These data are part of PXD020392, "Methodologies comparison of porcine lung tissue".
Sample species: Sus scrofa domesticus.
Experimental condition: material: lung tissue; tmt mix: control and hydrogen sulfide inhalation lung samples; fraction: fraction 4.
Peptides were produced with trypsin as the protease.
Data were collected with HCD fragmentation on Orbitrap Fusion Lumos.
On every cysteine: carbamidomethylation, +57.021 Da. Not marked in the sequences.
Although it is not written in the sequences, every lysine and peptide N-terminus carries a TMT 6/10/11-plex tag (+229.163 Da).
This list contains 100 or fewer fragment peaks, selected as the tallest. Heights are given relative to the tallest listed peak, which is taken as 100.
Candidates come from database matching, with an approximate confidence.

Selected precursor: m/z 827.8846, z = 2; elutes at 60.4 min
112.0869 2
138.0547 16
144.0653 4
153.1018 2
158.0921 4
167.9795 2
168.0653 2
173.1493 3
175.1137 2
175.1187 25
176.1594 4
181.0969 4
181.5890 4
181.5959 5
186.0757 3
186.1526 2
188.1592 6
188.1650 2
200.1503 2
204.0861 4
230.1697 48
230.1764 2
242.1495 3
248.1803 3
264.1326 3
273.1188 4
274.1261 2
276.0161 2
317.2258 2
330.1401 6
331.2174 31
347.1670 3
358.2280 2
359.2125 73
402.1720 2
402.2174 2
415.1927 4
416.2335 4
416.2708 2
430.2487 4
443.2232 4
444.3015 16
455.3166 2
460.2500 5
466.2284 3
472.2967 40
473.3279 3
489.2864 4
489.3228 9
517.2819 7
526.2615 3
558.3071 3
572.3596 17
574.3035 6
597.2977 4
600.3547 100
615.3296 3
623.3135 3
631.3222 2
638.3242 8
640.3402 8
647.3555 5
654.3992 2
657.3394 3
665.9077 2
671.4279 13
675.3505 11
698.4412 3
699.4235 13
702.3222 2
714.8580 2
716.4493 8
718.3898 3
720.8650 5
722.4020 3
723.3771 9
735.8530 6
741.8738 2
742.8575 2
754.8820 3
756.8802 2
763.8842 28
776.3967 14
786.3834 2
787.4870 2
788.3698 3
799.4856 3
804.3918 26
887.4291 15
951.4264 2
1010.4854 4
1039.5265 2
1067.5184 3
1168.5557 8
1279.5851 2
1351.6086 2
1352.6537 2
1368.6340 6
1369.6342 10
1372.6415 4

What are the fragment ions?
{"imm R-17": 112.0869, "y1-17": 158.0921, "y1": 175.1187, "cleaved tag": 230.1697, "y2-17": 273.1188, "y3-17": 330.1401, "a1": 331.2174, "y3": 347.1670, "b1": 359.2125, "b2": 416.2335, "y4-17": 443.2232, "y4": 460.2500, "a3": 489.2864, "b3": 517.2819, "b4": 574.3035, "y6-64": 640.3402, "a5": 647.3555, "b5-18": 657.3394, "b5": 675.3505, "a6": 776.3967, "b6-18": 786.3834, "b6": 804.3918, "b7-64": 887.4291, "b7": 951.4264}

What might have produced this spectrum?
EGTGTEM(ox)PM(ox)IGDR
How sure: 0.99
Runners-up: none close